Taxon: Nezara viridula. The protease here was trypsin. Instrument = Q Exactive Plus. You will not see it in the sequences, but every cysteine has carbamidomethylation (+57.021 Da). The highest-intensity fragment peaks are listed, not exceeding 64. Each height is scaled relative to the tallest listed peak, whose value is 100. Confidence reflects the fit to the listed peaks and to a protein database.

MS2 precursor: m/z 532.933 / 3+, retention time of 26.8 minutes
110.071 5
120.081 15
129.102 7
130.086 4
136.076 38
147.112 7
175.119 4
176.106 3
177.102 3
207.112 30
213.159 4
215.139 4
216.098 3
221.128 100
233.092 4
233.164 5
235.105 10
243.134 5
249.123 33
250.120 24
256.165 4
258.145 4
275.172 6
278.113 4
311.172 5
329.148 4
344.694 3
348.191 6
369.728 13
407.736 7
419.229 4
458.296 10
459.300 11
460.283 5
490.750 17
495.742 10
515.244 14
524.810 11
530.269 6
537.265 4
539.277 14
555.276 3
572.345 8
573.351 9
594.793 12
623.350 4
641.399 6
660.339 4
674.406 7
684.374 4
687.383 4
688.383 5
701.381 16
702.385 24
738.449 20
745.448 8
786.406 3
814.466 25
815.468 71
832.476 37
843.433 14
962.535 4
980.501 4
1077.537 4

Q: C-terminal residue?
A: Arginine, symbol R.

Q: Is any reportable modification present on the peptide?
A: No reportable modification.

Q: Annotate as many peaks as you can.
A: 175.119 = y(1) +R, 460.283 = y(4) +VVS, 623.350 = y(5) +Y, 786.406 = y(6) +Y, 843.433 = y(7) +G, 980.501 = y(8) +H, 490.750 = y(8)++, 1077.537 = y(9) +P, 539.277 = y(9)++, 660.339 = y(11)++ +IE, 278.113 = b(2) +NY, 530.269 = y(9)-H2O++, 594.793 = y(10)-H2O++, 250.120 = a(2), 110.071 = imm. H, 136.076 = imm. Y

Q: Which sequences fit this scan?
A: NYIEPHGYYVVSR
Match confidence: 0.99
Runners-up: none found